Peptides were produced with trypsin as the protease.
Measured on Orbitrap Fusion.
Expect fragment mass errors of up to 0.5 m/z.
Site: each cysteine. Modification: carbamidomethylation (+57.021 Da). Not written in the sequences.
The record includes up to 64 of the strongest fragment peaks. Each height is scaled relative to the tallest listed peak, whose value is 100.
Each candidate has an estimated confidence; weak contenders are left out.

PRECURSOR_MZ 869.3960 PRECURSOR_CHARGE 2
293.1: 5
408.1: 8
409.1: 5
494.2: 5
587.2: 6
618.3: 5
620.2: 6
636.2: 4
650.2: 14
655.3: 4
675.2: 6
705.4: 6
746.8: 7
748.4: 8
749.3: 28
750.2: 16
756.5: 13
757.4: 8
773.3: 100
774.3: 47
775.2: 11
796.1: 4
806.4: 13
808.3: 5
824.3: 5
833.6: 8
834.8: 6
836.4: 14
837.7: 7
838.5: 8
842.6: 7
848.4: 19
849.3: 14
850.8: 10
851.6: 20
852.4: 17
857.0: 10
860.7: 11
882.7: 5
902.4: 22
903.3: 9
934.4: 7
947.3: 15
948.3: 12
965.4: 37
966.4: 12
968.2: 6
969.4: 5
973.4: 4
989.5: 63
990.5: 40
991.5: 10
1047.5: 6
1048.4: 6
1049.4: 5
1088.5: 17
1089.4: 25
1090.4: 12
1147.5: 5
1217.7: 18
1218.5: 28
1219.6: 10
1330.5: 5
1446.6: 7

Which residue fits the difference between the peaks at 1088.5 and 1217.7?
Difference 129.2, in line with glutamate (E) (residue mass 129.0).

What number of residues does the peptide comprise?
15 residues.

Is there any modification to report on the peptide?
No modifications to list.

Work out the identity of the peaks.
b2 (293.1) | b3 (408.1) | b5 (650.2) | b6 (749.3) | b6 iso1 (750.2) | y7-NH3 (756.5) | y7-NH3 iso1 (757.4) | y7 (773.3) | y7 iso1 (774.3) | a7 (808.3) | b7 (836.4) | prec-H2O(2+) (860.7) | y8 (902.4) | y8 iso1 (903.3) | b8-H2O (947.3) | b8 (965.4) | b8 iso1 (966.4) | y9 (989.5) | y9 iso1 (990.5) | y10 (1088.5) | y11 (1217.7) | y12 (1330.5) | b13-H2O (1446.6)

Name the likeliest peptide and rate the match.
YEDIEVSEPSEGEVR (prob. 0.99)

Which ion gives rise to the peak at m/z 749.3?
The signal at m/z 749.3 is annotated b6: the first 6 residues (YEDIEV), charge 1+.

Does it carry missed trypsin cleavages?
None were missed.